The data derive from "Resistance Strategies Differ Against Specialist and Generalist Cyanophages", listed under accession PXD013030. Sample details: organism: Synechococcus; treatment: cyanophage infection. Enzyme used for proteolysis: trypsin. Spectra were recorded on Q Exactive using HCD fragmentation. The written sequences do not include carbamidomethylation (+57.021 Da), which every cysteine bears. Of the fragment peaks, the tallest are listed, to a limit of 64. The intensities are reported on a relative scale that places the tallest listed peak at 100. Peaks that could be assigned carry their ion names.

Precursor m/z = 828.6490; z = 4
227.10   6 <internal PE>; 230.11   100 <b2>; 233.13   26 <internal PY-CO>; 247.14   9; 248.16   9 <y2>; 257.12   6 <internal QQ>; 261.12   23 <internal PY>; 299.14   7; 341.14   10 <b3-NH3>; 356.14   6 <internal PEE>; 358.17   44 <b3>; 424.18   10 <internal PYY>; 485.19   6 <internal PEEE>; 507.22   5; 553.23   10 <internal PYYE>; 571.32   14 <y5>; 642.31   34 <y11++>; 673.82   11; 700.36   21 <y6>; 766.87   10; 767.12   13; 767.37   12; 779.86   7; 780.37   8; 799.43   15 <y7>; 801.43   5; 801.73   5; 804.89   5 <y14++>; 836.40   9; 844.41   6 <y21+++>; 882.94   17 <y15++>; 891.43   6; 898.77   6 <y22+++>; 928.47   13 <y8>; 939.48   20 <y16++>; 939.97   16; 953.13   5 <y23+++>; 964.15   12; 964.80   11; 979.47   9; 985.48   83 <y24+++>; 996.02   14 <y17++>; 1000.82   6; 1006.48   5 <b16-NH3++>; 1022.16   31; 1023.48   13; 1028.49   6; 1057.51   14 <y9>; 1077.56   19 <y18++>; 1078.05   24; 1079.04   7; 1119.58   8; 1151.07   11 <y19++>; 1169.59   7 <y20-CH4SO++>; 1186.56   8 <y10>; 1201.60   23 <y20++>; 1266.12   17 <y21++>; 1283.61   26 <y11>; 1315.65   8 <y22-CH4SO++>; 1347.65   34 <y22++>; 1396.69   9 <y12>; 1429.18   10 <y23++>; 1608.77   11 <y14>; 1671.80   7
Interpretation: TQQPYYETM[+15.9949]YILRPDIPEEEVESHVTK
Confidence in the match: 0.99
Other possibilities: n/a
PTMs: oxidation on M9 | Chemical formula: C147H223N35O50S | Monoisotopic mass: 3310.5704 Da | Mass error: -1.1 ppm | Backbone bonds with an ion: 21 of 26 | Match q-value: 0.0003 | Order not fixed by the main ion series: T1-Q2, P14-D15, S23-V25, T26-K27